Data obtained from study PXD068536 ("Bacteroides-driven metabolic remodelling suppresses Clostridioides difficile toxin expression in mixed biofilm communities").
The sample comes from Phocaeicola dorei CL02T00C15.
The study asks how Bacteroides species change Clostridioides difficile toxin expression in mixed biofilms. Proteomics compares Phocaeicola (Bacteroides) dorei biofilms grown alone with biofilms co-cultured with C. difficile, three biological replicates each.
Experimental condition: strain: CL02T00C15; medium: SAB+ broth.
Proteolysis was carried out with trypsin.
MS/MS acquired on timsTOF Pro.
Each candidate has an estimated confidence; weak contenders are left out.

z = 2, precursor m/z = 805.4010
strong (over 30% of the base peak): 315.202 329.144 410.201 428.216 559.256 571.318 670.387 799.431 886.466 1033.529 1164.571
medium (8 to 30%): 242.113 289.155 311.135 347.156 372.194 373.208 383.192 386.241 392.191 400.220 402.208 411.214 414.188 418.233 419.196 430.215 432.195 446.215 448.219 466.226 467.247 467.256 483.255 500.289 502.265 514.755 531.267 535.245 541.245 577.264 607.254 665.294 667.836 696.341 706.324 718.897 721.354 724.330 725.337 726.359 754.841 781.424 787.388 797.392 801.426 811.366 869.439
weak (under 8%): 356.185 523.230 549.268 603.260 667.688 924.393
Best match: GTTSVMFSEVANAPAK, very strong, 99%
PTMs: none | Chemical formula: C69H112N18O24S | Theoretical neutral mass: 1608.7818 Da | Precursor error: +3.5 ppm | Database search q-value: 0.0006 | Measured neutral mass: 1608.787 Da | Order not fixed by the main ion series: G1-T2, T3-S4, P14-K16
Labelled peaks: 242.113 = b3-H2O | 315.202 = y3 | 329.144 = b4-H2O | 347.156 = b4 | 386.241 = y4 | 400.220 = y8(2+) | 419.196 = int(TSVM) | 428.216 = b5-H2O | 483.255 = y5-NH3 | 500.289 = y5 | 549.268 = a6 | 559.256 = b6-H2O | 571.318 = y6 | 577.264 = b6 | 670.387 = y7 | 696.341 = a7 | 706.324 = b7-H2O | 724.330 = b7 | 726.359 = y14(2+) | 781.424 = y8-H2O | 799.431 = y8 | 811.366 = b8 | 869.439 = y9-NH3 | 886.466 = y9 | 1033.529 = y10 | 1164.571 = y11